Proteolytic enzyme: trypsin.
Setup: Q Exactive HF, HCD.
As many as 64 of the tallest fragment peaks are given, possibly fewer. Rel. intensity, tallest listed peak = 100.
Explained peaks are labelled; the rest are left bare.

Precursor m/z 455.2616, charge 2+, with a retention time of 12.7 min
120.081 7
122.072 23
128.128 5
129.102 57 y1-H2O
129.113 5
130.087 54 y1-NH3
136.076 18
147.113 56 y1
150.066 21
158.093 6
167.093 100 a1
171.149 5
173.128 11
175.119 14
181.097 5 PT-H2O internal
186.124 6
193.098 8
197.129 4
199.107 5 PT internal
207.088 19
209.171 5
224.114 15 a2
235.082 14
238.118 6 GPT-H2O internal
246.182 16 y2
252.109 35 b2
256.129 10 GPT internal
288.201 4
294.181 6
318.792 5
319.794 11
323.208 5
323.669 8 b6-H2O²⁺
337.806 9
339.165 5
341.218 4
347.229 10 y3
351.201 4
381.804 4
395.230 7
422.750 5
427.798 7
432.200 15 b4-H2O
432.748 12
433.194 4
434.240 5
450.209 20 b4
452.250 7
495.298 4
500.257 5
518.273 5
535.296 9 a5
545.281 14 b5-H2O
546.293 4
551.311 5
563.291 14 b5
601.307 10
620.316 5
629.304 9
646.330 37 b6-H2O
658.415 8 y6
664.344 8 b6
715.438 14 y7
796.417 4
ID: [+57.0215]-HGPTITVK - 45%; or H[+57.0215]GPTITVK - 45%
Localization is not certain.
Observed mass: 908.509 Da